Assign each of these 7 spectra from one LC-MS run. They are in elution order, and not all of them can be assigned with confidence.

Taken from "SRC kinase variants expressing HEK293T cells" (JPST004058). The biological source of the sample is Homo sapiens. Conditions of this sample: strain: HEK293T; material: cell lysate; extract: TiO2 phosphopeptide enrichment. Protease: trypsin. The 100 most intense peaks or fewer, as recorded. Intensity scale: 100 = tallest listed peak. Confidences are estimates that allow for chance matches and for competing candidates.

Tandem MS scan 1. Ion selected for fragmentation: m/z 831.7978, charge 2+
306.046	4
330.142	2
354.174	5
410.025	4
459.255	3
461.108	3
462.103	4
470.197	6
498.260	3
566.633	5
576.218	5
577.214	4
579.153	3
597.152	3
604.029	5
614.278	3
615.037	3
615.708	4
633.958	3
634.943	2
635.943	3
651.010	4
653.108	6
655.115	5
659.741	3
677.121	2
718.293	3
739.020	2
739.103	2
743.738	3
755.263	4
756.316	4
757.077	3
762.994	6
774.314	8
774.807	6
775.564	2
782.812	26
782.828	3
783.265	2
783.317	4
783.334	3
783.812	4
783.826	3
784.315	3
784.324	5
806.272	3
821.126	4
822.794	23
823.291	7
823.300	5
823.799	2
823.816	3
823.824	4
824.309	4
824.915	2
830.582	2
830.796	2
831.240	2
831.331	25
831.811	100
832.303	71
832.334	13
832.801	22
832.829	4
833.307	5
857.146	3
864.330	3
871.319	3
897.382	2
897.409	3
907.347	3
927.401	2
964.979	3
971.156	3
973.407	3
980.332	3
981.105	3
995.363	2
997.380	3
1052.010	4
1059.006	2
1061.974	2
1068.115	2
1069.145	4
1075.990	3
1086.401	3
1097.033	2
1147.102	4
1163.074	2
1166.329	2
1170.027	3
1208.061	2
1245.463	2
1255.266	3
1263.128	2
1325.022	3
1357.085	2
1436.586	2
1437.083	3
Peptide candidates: {"EKNS[+79.9663]ESDQS[+79.9663]TYSK": 0.35, "EKNS[+79.9663]ES[+79.9663]DQSTYSK": 0.25, "EKNS[+79.9663]ESDQSTYS[+79.9663]K": 0.10, "EKNS[+79.9663]ESDQSTY[+79.9663]SK": 0.05}
Localization is not certain.
Peaks accounted for (best match):
  498.260 y4
  995.363 y8
  755.263 b6
  897.382 y8-98
  718.293 y12-98^2
  354.174 b3-18
  980.332 b8-18
  782.812 precursor-98^2
  822.794 precursor-18^2
  783.317 precursor-98^2 13C
  783.812 precursor-98^2 13C2
  783.826 precursor-98^2 13C2
  784.315 precursor-98^2 13C3
  784.324 precursor-98^2 13C3
  823.291 precursor-18^2 13C
  823.300 precursor-18^2 13C
  823.799 precursor-18^2 13C2

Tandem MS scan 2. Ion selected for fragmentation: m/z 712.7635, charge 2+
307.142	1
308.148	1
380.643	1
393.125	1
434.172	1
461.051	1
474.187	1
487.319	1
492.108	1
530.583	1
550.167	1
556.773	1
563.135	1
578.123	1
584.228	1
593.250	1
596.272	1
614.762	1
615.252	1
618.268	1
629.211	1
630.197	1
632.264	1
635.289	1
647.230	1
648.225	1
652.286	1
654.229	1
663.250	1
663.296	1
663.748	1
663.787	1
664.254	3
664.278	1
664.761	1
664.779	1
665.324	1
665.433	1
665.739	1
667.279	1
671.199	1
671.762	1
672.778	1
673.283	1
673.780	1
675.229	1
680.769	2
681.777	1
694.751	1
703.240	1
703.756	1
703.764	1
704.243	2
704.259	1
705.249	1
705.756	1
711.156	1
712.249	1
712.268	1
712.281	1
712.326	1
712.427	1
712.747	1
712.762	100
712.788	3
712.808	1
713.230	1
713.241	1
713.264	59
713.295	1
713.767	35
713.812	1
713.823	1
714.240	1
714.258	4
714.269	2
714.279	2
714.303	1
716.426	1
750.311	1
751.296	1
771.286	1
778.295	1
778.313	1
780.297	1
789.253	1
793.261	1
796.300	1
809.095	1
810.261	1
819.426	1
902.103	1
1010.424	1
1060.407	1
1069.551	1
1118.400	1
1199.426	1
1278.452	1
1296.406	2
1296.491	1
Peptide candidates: {"REAC[+57.0215]TC[+57.0215]PY[+79.9663]C[+57.0215]K": 0.90}
Peaks accounted for:
  307.142 y2
  550.167 y3
  647.230 y4
  618.268 b5
  778.295 b6
  629.211 y4-18
  630.197 y4-17
  380.643 b6-18^2
  703.756 precursor-18^2
  704.243 precursor-17^2
  712.762 precursor^2
  704.259 precursor-18^2 13C

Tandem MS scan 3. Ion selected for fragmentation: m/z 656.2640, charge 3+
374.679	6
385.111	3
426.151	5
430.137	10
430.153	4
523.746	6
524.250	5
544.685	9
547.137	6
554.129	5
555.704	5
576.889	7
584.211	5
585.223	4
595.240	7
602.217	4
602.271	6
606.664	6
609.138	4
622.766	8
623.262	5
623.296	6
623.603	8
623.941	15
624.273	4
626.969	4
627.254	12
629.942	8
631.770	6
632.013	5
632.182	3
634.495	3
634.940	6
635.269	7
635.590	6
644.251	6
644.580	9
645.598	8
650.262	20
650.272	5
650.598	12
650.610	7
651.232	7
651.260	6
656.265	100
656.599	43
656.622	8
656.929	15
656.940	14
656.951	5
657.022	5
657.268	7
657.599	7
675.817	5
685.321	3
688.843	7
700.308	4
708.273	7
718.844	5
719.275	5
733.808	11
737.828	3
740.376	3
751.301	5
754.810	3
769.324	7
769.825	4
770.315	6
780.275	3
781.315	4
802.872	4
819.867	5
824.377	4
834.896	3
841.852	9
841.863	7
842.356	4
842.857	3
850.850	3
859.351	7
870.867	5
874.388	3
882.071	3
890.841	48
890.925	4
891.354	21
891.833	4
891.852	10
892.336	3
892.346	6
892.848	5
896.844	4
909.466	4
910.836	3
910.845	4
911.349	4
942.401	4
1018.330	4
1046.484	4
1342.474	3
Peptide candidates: {"SVY[+79.9663]ATM[+15.9949]GDHENRS[+79.9663]PVK": 0.90}
Peaks accounted for:
  1046.484 y8
  523.746 y8^2
  733.808 y12^2
  769.324 y13^2
  890.841 y14^2
  627.254 y15^3
  430.137 b3
  602.217 b5
  651.232 b11^2
  910.836 b15^2
  841.852 y14-98^2
  584.211 b5-18
  623.603 precursor-98^3
  650.262 precursor-18^3
  656.265 precursor^3
  524.250 y8^2 13C
  623.941 precursor-98^3 13C
  624.273 precursor-98^3 13C2
  650.598 precursor-18^3 13C
  656.599 precursor^3 13C
  656.929 precursor^3 13C2
  656.940 precursor^3 13C2
  769.825 y13^2 13C
  842.356 y14-98^2 13C
  842.857 y14-98^2 13C2

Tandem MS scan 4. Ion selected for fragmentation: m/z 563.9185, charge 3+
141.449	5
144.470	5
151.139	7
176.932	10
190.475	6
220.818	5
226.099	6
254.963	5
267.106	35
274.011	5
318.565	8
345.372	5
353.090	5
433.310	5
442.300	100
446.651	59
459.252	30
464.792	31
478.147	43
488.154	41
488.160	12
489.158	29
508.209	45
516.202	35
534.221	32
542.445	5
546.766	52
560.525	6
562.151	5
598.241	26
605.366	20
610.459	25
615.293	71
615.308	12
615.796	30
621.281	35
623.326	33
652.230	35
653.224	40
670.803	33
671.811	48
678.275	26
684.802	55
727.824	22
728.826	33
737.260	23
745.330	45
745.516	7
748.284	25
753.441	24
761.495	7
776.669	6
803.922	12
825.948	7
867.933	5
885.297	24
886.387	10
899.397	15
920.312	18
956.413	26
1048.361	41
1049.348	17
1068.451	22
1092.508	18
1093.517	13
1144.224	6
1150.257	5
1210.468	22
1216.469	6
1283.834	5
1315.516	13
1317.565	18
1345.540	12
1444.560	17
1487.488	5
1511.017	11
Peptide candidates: {"EAMEHPY[+79.9663]FYPVVK": 0.99}
Peaks accounted for:
  442.300 y4
  605.366 y5
  1092.508 y8
  546.766 y8^2
  615.293 y9^2
  745.330 y11^2
  598.241 b5
  1444.560 b11
  670.803 y10-18^2
  920.312 b7-18
  478.147 internal HPY[+79.9663]
  488.160 internal PY[+79.9663]F
  615.796 y9^2 13C
  1093.517 y8 13C

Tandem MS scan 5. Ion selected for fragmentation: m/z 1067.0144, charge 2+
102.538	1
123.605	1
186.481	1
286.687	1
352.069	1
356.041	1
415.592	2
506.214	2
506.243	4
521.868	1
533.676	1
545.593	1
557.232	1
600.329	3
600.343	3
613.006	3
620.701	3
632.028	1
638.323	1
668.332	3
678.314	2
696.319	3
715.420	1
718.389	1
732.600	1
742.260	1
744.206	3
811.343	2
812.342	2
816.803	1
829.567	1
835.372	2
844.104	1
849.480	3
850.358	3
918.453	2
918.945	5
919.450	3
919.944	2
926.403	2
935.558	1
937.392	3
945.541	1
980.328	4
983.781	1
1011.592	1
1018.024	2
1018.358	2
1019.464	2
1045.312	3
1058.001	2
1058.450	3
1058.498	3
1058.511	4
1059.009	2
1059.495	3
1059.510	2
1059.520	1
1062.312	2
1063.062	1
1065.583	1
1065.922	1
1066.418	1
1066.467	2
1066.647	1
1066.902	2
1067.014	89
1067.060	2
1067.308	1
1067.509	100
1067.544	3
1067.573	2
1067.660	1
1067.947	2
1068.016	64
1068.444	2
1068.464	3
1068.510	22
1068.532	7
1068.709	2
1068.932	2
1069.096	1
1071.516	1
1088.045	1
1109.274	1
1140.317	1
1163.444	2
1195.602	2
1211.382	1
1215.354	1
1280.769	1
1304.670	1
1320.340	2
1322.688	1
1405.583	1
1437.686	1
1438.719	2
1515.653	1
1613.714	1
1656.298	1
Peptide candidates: {"EPAPETADGPY[+79.9663]LVIVEQPK": 0.60}
Peaks accounted for:
  600.329 y5
  1322.688 y11
  1437.686 y12
  918.453 y16^2
  696.319 b7
  811.343 b8
  1304.670 y11-18
  506.214 b5-18
  678.314 b7-18
  850.358 b9-18
  1515.653 b14-18
  1018.024 precursor-98^2
  1058.001 precursor-18^2
  1058.511 precursor-17^2
  1067.014 precursor^2
  1058.498 precursor-18^2 13C
  1059.009 precursor-17^2 13C
  1059.510 precursor-17^2 13C2
  1059.520 precursor-17^2 13C2
  1067.509 precursor^2 13C

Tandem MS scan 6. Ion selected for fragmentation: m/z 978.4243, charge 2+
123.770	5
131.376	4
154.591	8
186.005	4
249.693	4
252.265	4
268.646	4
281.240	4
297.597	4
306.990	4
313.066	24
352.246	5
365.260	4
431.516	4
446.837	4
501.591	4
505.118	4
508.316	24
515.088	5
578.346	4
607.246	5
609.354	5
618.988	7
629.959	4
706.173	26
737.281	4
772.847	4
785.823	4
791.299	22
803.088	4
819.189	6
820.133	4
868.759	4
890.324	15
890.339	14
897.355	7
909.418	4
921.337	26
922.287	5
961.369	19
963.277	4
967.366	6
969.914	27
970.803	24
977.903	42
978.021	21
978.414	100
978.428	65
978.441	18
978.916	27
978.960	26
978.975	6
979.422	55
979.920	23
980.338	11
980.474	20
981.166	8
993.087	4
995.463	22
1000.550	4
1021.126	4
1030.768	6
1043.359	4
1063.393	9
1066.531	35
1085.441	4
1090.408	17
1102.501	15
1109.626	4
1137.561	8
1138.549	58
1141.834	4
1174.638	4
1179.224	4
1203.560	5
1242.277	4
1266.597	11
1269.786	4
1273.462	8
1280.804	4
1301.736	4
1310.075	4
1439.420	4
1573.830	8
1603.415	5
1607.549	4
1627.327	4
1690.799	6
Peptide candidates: {"AIY[+79.9663]DFEAAEDNELTFK": 0.90}
Peaks accounted for:
  508.316 y4
  995.463 y8
  1066.531 y9
  1137.561 y10
  1266.597 y11
  890.339 b7
  961.369 b8
  1090.408 b9
  969.914 precursor-17^2
  978.428 precursor^2

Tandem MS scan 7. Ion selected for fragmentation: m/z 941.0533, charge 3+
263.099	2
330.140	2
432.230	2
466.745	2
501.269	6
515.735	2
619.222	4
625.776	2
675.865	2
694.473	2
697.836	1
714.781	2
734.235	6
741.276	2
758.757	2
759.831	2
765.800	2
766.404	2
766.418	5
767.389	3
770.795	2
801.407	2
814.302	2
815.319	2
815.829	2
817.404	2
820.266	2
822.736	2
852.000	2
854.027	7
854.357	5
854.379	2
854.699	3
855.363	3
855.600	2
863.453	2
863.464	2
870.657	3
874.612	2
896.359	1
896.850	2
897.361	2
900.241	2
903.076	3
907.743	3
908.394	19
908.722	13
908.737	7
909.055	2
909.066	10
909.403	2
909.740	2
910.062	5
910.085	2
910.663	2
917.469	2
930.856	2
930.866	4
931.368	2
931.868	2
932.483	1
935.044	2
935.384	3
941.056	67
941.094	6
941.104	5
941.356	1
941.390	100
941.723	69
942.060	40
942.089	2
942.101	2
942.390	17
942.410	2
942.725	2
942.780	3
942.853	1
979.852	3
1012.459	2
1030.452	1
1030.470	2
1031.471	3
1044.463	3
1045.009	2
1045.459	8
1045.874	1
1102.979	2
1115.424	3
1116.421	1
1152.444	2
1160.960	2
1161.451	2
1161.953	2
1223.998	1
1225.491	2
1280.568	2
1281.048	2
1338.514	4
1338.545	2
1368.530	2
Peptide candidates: {"FDIY[+79.9663]DPFHPTDEAYS[+79.9663]PPPAPEQK": 0.99}
Peaks accounted for:
  501.269 y4
  766.404 y7
  863.464 y8
  432.230 y8^2
  1030.452 y9
  515.735 y9^2
  1044.463 y18^2
  263.099 b2
  619.222 b4
  734.235 b5
  1115.424 b8
  714.781 b11^2
  896.359 b14^2
  979.852 b15^2
  1160.960 b19^2
  932.483 y9-98
  1012.459 y9-18
  466.745 y9-98^2
  930.866 b15-98^2
  908.394 precursor-98^3
  935.044 precursor-18^3
  941.056 precursor^3
  908.722 precursor-98^3 13C
  908.737 precursor-98^3 13C
  909.055 precursor-98^3 13C2
  909.066 precursor-98^3 13C2
  909.403 precursor-98^3 13C3
  931.368 b15-98^2 13C
  931.868 b15-98^2 13C2
  935.384 precursor-18^3 13C
  1116.421 b8 13C